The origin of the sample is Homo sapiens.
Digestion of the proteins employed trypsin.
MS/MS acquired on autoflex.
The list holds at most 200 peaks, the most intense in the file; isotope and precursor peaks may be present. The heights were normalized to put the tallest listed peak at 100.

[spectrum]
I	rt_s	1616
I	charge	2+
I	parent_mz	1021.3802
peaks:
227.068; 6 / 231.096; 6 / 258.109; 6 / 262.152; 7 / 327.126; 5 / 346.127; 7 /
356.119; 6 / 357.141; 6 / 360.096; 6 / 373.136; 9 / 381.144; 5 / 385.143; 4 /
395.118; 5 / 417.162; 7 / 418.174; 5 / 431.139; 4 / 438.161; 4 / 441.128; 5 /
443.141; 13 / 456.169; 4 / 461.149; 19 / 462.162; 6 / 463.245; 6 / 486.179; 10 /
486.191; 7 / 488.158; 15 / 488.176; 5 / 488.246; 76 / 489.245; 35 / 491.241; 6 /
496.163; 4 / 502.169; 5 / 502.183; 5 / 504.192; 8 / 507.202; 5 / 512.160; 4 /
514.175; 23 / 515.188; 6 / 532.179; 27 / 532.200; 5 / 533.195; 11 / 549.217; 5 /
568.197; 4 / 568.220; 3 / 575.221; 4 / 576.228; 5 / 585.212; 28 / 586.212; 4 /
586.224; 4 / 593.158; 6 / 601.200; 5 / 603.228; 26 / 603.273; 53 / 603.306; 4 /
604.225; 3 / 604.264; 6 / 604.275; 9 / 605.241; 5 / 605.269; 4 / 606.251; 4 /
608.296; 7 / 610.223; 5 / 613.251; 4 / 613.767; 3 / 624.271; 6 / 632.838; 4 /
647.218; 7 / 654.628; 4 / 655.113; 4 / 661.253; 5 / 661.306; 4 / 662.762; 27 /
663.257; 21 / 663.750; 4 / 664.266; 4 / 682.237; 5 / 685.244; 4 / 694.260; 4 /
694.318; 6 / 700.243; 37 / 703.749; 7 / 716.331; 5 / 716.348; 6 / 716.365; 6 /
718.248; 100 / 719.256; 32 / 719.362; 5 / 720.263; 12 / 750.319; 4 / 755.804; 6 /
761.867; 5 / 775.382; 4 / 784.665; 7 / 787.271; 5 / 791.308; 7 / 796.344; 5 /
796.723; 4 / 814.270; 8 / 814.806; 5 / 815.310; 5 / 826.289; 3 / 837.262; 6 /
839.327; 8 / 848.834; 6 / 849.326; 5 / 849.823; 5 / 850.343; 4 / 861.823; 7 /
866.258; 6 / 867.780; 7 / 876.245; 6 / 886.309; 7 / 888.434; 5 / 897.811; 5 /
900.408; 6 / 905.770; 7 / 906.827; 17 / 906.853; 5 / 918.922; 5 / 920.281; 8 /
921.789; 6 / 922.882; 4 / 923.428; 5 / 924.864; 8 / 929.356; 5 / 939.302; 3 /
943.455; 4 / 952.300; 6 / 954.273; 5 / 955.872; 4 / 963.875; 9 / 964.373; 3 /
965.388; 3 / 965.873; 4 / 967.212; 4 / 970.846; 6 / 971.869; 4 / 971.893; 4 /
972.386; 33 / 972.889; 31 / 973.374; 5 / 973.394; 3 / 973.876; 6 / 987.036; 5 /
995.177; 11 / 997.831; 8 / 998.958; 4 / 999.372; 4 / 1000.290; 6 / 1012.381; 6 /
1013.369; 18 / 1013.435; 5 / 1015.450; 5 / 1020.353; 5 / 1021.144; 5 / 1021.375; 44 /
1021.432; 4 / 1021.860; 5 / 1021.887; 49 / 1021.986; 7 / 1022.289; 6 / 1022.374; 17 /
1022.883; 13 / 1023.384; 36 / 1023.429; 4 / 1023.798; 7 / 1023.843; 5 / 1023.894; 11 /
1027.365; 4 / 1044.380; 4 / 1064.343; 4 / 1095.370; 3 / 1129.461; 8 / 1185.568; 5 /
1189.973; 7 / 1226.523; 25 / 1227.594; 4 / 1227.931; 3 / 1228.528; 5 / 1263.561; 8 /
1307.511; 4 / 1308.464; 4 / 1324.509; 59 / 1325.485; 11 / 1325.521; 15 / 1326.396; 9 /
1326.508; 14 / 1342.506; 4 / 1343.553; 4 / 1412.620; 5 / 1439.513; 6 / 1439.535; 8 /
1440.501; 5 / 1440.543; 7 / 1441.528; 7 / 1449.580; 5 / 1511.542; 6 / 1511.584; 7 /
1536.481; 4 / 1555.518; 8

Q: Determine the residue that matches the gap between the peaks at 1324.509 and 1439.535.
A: The distance between the peaks is 115.026, which fits the residue mass of aspartate (D), 115.027.

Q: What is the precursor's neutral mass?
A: The calculation (m/z − 1.00728) × 2 returns 2040.746 Da.

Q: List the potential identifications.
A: TEDDAADPNDS[Phospho]DIDPESR - high, 99%

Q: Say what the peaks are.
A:
mz,ion
718.25,b(7)
488.25,y(4)
1324.51,y(11)
603.27,y(5)
1021.38,p++
700.24,b(7)-H2O
489.25,y(4) 13C
972.39,p-H3PO4++
719.26,b(7) 13C
972.89,p-H3PO4++ 13C
585.21,b(6)-H2O
532.18,b(5)
662.76,y(11)++
603.23,b(6)
1226.52,y(11)-H3PO4
514.18,b(5)-H2O
461.15,b(4)
1325.52,y(11) 13C
443.14,b(4)-H2O
720.26,b(7) 13C2
373.14,internal DDAA
1326.40,b(12)
504.19,a(5)
1129.46,y(10)-H3PO4
1439.54,y(12)
262.15,y(2)
1440.54,y(12) 13C
791.31,y(14)++
346.13,b(3)
755.80,y(13)++
848.83,y(15)++
1012.38,p-H2O++
970.85,y(17)++
1439.51,b(13)
258.11,internal DAA
231.10,b(2)
716.37,y(6)
900.41,y(8)-H3PO4
897.81,y(16)-NH3++
1015.45,y(9)-H3PO4
1412.62,y(13)-H3PO4
929.36,b(9)
1027.37,b(10)-NH3
1044.38,b(10)
431.14,internal EDDA
586.21,b(6)-H2O 13C
1536.48,b(14)-H2O
973.39,p-H3PO4++ 13C2
613.77,y(11)-H3PO4++

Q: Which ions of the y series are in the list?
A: y2, y4, y5, y6, y11, y12, y13, y14, y15 and y17.